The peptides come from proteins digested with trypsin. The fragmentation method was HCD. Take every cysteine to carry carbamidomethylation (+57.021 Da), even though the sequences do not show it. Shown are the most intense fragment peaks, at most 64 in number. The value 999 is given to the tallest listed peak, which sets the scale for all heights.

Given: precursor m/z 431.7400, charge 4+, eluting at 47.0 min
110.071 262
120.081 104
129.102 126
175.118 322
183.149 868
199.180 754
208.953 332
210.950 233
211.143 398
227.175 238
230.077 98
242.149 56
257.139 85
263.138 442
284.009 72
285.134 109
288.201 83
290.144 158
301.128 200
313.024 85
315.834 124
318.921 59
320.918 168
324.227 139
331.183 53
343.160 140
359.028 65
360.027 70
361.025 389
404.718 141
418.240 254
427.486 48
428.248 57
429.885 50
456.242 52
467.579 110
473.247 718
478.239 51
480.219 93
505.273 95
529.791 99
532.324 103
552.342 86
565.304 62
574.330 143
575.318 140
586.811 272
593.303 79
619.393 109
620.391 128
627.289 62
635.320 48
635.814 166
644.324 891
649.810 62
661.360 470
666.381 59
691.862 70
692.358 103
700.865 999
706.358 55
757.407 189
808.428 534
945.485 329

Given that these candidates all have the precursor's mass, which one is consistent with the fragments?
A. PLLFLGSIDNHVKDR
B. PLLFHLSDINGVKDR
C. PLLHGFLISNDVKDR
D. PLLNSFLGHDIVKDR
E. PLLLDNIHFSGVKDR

Candidate E.

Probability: 99%
Peak labels:
mz,ion
175.118,y1
290.144,y2
418.240,y3
574.330,y5
661.360,y6
331.183,y6++
808.428,y7
404.718,y7++
945.485,y8
473.247,y8++
315.834,y8+++
529.791,y9++
586.811,y10++
644.324,y11++
429.885,y11+++
700.865,y12++
467.579,y12+++
757.407,y13++
505.273,y13+++
211.143,b2
324.227,b3
552.342,b5
666.381,b6
635.320,y11-H2O++
635.814,y11-NH3++
691.862,y12-H2O++
692.358,y12-NH3++
183.149,a2
427.486,precursor-NH3++++
575.318,precursor+++
199.180,internal-LL-CO
227.175,internal-LL
230.077,internal-DN
257.139,internal-HF-CO
285.134,internal-HF
343.160,internal-LDN
456.242,internal-LLDN
480.219,internal-DNIH
110.071,immonium H
120.081,immonium F